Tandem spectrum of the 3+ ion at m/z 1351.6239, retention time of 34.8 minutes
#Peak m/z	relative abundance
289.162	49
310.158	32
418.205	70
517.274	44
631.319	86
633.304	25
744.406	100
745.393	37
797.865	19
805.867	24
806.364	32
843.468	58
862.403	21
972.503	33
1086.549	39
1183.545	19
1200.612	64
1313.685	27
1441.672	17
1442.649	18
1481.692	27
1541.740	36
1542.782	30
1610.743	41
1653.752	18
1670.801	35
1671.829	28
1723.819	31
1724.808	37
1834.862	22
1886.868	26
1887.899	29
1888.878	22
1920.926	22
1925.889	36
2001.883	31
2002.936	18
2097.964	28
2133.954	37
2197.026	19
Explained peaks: y2+ at 289.162 | y3+ at 418.205 | y4+ at 517.274 | y5+ at 631.319 | y6+ at 744.406 | y7+ at 843.468 | y8+ at 972.503 | y9+ at 1086.549 | y10+ at 1200.612 | y11+ at 1313.685 | y13+ at 1541.740 | y14+ at 1670.801 | y16+ at 1920.926 | y29++ at 1888.878 | b10+ at 1481.692 | b11+ at 1610.743 | b11++ at 805.867 | b12+ at 1723.819 | b12++ at 862.403 | b13+ at 1886.868 | b14+ at 2001.883 | y14-NH3+ at 1653.752 | b11++ M+1 at 806.364 | b12+ M+1 at 1724.808
Best hit: YINEIQHNDK[Biotin]ELYDMSYENNLNNEVLNVENR
Probability correct: 0.90
Modified residues: biotinylation on K10 | Calculated monoisotopic mass: 4051.8316 Da | Precursor error: +4.5 ppm | Explained intensity: 70% | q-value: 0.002 | Stretches of unproven order: Y1-I2, N3-K10, S16-Y17, N30-R31

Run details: Conditions of this sample: organism: Plasmodium falciparum; strain: NF54; extract: streptavidin pull-down of biotinylated proteins; method: nanoLC-MS/MS Orbitrap Exploris 480 DDA positive mode. Proteolysis was carried out with trypsin. How were the ions fragmented? By HCD.